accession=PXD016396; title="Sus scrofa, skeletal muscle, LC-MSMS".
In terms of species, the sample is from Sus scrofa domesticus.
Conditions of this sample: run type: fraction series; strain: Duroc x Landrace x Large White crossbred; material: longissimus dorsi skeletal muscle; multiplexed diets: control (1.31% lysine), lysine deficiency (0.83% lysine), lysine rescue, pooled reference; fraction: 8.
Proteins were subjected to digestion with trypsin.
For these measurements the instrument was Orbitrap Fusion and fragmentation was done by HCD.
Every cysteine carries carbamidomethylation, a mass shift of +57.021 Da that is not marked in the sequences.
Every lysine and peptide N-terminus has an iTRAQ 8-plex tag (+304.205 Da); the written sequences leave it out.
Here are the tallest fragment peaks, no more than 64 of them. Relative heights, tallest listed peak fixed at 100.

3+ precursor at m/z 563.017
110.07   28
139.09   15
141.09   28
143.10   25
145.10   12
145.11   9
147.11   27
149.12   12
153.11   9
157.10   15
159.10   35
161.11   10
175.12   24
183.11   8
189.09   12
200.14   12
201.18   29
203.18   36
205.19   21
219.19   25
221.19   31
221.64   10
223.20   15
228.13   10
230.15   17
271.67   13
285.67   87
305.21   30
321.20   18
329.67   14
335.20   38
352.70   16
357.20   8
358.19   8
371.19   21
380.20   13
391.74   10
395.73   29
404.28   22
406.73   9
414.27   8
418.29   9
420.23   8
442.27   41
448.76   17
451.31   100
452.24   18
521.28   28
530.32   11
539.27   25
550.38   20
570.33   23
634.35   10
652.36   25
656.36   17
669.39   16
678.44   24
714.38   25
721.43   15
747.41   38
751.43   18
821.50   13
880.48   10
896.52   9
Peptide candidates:
- HQVININLK [0.99]
Mods: only the fixed ones
Molecular formula: C62[13C]14H131N21[15N]2O19
Theoretical neutral mass: 1686.0402 Da
Residues whose order the peaks leave open: N7-L8
Annotated peaks: 110.07 is imm(H); 221.64 is b1 2+; 285.67 is b2 2+; 335.20 is b3 2+; 391.74 is b4 2+; 414.27 is a1; 442.27 is b1; 448.76 is b5 2+; 451.31 is y1; 570.33 is b2; 652.36 is b3-NH3; 669.39 is b3; 678.44 is y3; 896.52 is b5